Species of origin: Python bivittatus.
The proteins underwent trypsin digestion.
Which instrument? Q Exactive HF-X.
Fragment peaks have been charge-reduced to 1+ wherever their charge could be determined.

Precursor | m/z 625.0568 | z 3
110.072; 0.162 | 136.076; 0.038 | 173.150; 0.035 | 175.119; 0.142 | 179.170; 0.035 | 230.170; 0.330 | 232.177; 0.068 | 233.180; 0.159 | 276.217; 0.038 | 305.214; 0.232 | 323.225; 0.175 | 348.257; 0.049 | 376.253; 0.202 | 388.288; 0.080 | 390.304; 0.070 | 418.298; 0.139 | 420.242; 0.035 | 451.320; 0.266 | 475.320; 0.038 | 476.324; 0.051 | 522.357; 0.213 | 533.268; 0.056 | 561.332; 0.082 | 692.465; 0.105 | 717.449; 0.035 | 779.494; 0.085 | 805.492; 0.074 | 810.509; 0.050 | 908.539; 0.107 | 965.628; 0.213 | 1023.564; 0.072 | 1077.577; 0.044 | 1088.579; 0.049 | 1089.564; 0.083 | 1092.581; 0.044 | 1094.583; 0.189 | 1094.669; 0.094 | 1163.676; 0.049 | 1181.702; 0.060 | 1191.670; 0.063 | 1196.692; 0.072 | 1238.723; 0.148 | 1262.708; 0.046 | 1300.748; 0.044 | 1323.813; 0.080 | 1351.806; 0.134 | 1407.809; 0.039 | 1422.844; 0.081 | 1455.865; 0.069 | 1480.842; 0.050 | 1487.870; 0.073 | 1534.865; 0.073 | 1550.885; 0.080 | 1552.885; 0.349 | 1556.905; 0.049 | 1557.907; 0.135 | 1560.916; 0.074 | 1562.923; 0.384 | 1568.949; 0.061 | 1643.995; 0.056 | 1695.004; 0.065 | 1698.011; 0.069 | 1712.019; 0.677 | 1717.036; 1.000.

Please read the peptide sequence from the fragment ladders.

With m/z 625.0568 and charge 3+, the precursor has a neutral mass of 1872.149 Da.

Reading the y ions from the C-terminus, with water plus a proton (19.018) as the start:
y1 451.320: +432.302 = K(+304.21)
y2 522.357: +71.037 = A
y4 692.465: +170.108 = possibly A + V, or G + L/I
y5 779.494: +87.029 = S
y6 908.539: +129.045 = E
y7 1023.564: +115.025 = D
y8 1455.865: +432.301 = K(+304.21)
MH+ - last y ion: 417.29 = L/I with the terminal +304.21

The b-ion series, read from the N-terminus, with a start of 1.007 (one proton):
b1 418.298: +417.291 = L/I with the terminal +304.21
b3 965.628: +547.330 = possibly D + K(+304.21)
b4 1094.669: +129.041 = E
b5 1181.702: +87.033 = S
b6 1238.723: +57.021 = G
b7 1351.806: +113.083 = L/I
b8 1422.844: +71.038 = A
(MH+ - H2O) less the final b ion: 432.30 = K(+304.21)

Peptide matched to the spectrum: [+304.2071]-LK[+304.2071]DESGIAK[+304.2071], computed mass 1872.150 Da. The mass differences alone cannot distinguish L from I.

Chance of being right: 0.99
Fragment matches:
m/z 305.214: whole tag
m/z 390.304: a1
m/z 418.298: b1
m/z 451.320: y1
m/z 522.357: y2
m/z 692.465: y4
m/z 779.494: y5
m/z 908.539: y6
m/z 965.628: b3
m/z 1023.564: y7
m/z 1094.669: b4
m/z 1181.702: b5
m/z 1238.723: b6
m/z 1323.813: a7
m/z 1351.806: b7
m/z 1422.844: b8
m/z 1455.865: y8